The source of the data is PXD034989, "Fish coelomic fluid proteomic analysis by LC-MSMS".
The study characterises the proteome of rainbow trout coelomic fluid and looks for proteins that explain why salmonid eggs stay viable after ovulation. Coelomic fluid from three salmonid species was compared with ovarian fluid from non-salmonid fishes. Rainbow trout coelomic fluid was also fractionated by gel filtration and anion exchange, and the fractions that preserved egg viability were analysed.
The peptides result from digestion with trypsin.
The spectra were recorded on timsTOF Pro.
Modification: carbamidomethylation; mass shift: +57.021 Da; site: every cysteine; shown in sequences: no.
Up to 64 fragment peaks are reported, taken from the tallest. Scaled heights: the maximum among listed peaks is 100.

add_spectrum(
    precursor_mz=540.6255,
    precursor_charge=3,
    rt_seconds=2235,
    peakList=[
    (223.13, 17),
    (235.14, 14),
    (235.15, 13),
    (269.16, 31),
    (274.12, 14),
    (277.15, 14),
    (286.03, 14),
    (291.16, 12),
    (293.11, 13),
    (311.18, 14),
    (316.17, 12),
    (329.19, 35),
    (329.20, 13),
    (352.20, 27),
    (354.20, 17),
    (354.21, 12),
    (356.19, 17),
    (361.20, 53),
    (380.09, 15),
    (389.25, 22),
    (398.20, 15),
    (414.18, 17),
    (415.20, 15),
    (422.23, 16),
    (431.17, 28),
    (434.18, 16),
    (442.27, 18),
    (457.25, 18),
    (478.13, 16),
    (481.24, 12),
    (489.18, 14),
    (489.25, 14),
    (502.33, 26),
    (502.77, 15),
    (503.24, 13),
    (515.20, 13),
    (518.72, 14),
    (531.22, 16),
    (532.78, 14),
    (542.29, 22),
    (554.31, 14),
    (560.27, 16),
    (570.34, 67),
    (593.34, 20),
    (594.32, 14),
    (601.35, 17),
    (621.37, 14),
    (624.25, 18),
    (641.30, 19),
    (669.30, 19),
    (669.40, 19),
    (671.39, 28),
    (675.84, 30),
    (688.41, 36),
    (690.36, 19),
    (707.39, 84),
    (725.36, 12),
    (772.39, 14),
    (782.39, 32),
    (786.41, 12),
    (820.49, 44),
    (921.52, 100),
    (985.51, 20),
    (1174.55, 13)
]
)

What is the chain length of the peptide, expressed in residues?
14 amino acid residues.

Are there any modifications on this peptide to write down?
No, there is none to report.

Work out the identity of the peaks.
329.19 (y3); 457.25 (y4); 570.34 (y5); 707.39 (y6); 354.20 (y6++); 820.49 (y7); 921.52 (y8); 594.32 (y10++); 675.84 (y11++); 311.18 (y3-H2O); 277.15 (y5-NH3++); 690.36 (y6-NH3); 782.39 (b7-H2O); 352.20 (int. HTL); 481.24 (int. EHTL); 489.25 (int. HTLH); 531.22 (int. YEHT)

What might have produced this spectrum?
#1 LGVYEHTLHLQPGR	99%

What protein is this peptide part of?
Inter-alpha-trypsin inhibitor heavy chain H2-like isoform X1 (LOC113048235, A0A6P6K1H3, Carassius auratus), residues 185 to 198.